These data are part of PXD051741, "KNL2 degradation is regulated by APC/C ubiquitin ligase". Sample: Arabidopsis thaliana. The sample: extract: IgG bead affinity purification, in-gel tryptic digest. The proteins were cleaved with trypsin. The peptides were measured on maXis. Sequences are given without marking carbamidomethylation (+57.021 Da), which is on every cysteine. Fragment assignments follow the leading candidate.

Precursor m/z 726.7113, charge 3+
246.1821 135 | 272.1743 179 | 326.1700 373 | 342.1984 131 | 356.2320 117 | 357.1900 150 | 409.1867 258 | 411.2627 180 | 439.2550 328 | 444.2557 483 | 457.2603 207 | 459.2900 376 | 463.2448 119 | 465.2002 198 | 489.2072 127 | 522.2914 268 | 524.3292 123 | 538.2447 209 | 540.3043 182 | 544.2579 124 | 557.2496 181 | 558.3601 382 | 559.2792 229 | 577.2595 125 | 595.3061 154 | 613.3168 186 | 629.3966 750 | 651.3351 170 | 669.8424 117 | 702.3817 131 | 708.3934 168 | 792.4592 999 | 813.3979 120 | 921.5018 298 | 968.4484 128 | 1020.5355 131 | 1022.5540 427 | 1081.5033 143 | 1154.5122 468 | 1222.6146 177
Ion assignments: y7 792.4592, y6 629.3966, y9 1022.5540, y5 558.3601, y4 459.2900, int. PVE 326.1700, int. LPVE 439.2550, y8 921.5018, int. TEYA 465.2002, b6 613.3168, int. PVELT 540.3043, b7-H2O 708.3934, b6-H2O 595.3061, y2 246.1821
Best hit: SSLPVELTEAETEYAVNVVK
P(correct): 90%
Formula: C96H156N22O35
Precursor mass error: +0.8 ppm
Explained intensity: 51%
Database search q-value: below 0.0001
Taxon: Arabidopsis thaliana
Observed mass: 2177.112 Da